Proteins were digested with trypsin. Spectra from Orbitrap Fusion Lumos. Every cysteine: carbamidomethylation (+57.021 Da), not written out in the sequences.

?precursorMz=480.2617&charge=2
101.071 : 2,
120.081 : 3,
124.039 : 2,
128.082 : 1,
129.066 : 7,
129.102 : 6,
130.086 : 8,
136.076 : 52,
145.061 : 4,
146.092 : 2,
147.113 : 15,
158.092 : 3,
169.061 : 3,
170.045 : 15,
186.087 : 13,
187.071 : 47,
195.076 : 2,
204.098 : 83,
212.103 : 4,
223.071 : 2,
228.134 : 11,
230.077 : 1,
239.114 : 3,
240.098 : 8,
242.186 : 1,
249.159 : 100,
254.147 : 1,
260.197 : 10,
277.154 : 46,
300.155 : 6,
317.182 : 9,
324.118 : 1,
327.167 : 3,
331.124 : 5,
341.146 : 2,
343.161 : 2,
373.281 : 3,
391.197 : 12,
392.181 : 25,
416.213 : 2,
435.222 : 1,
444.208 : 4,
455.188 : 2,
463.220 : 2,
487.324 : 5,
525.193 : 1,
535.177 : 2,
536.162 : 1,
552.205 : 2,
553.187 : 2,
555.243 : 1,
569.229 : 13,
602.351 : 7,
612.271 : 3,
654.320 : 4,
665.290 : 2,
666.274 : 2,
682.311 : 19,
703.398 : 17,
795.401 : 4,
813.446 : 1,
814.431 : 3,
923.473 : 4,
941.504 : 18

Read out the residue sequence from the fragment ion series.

Precursor: m/z 480.2617; charge: 2+; neutral mass: 958.509 Da.

y ions read from the C-terminal end; the starting point is water plus a proton (19.018):
y1 147.113: +128.095 = K
y2 260.197: +113.084 = L/I
y3 373.281: +113.084 = L/I
y4 487.324: +114.043 = N
y5 602.351: +115.027 = D
y6 703.398: +101.047 = T
Remainder from the last y ion to MH+: 256.12 = tentatively Q + Q

These steps get as far as [256.12]TDNLLK, leaving the gaps open. L = Leu or Ile.

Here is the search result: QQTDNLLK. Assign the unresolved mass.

QQ accounts for the 256.12 gap (calc. 256.117).
Calculated mass 958.508 Da; observed 958.509 Da.

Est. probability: 0.99
Marked peaks: a1 (101.071); y1-H2O (129.102); y1-NH3 (130.086); y1 (147.113); b2-H2O (239.114); b2-NH3 (240.098); y2-H2O (242.186); y2 (260.197); b3-NH3 (341.146); y3 (373.281); b4-H2O (455.188); y4 (487.324); b5-H2O (569.229); y5 (602.351); b6-H2O (682.311); y6 (703.398); b7-H2O (795.401); y7-H2O (813.446); y7-NH3 (814.431)